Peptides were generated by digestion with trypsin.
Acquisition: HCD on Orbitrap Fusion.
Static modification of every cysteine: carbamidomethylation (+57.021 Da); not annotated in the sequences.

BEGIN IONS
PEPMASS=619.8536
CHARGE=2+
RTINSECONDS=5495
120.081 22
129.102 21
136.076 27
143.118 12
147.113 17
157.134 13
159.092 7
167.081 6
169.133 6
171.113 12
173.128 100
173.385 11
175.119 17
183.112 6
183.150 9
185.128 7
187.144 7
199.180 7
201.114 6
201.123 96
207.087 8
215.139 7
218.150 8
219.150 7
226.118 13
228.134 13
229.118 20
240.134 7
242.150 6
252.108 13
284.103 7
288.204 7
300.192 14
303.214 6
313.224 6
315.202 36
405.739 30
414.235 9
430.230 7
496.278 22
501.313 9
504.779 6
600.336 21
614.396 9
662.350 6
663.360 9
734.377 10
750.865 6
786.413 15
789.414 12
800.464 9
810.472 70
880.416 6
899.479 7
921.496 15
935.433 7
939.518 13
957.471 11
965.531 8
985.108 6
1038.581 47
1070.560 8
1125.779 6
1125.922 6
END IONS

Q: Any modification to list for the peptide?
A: No, none.

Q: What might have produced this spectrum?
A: TVVEPLGLDPAK (confidence 99%)

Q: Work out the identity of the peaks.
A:
m/z 129.102: y1-18
m/z 143.118: internal LG-28
m/z 147.113: y1
m/z 171.113: internal LG
m/z 173.128: a2
m/z 183.112: b2-18
m/z 201.123: b2
m/z 218.150: y2
m/z 229.118: internal VE
m/z 300.192: b3
m/z 315.202: y3
m/z 405.739: y8^2
m/z 430.230: y4
m/z 496.278: internal PLGLD
m/z 600.336: y6
m/z 810.472: y8
m/z 921.496: y9-18
m/z 939.518: y9
m/z 1038.581: y10

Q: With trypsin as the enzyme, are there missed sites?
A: None present.

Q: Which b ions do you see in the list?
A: b2 and b3.

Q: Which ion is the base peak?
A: The peak at m/z 173.128 is assigned to a2, which represents the first 2 residues (TV), charge 1+, minus CO.